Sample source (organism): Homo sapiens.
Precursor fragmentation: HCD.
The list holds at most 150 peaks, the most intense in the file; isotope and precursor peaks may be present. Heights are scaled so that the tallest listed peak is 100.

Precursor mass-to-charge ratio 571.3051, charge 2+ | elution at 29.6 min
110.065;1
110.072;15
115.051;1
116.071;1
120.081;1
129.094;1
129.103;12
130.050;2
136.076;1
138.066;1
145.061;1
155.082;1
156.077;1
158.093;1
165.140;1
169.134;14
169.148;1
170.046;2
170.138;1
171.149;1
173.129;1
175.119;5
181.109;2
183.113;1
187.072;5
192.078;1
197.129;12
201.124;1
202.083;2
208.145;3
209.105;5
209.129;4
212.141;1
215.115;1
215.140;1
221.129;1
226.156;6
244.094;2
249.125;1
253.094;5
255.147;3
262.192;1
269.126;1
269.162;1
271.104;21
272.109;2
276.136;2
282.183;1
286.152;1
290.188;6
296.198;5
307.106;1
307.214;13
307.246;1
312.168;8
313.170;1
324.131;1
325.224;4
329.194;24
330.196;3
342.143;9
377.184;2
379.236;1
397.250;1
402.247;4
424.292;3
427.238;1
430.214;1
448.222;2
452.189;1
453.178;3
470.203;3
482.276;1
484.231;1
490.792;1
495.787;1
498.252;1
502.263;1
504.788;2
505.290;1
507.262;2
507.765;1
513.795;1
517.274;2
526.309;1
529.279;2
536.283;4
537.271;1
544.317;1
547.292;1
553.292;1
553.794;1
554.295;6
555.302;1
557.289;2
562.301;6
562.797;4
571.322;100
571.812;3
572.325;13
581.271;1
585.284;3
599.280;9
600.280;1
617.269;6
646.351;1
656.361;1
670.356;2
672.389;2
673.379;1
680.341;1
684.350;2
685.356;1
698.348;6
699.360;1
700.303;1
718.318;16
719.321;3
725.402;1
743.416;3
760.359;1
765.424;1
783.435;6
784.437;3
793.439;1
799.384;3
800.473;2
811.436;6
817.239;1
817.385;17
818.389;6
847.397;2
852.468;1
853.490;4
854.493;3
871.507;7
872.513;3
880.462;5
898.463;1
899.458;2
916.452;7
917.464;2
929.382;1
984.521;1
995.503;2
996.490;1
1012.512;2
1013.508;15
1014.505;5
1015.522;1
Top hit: KPVVTFQAHD [confident, 99%]
Mods: none; Formula: C52H80N14O15; Monoisotopic mass: 1140.5928 Da; Order not shown by the fragments: none
Peak annotations: y(2) = 271.104, y(3) = 342.143, y(4) = 470.203, y(5) = 617.269, y(6) = 718.318, y(7) = 817.385, y(8) = 916.452, y(9) = 1013.508, y(9)²⁺ = 507.262, b(2) = 226.156, b(3) = 325.224, b(4) = 424.292, b(7) = 800.473, b(8) = 871.507, b(9)²⁺ = 504.788, y(2)-H2O = 253.094, y(3)-H2O = 324.131, y(4)-H2O = 452.189, y(4)-NH3 = 453.178, y(6)-H2O = 700.303, y(7)-H2O = 799.384, y(9)-H2O = 995.503, y(9)-NH3 = 996.490, y(9)-H2O²⁺ = 498.252, b(2)-H2O = 208.145, b(2)-NH3 = 209.129, b(3)-H2O = 307.214, b(7)-NH3 = 783.435, b(8)-H2O = 853.490, b(9)-H2O²⁺ = 495.787, p-H2O²⁺ = 562.301, PV-CO internal = 169.134, VT-CO internal = 173.129, AH-CO internal = 181.109, VT-H2O internal = 183.113, PV internal = 197.129, VT internal = 201.124, AH internal = 209.105, TF-CO internal = 221.129, TF internal = 249.125, FQ internal = 276.136, PVV internal = 296.198, TFQ internal = 377.184, TFQA internal = 448.222, FQAH internal = 484.231, PVVTF internal = 544.317, H immonium = 110.072, F immonium = 120.081, PV-CO internal+i = 170.138, y(2)+i = 272.109, b(9)²⁺+i = 505.290, y(9)²⁺+i = 507.765, y(6)+i = 719.321, b(7)-NH3+i = 784.437, y(7)+i = 818.389, b(8)-H2O+i = 854.493, b(8)+i = 872.513, y(9)+i = 1014.505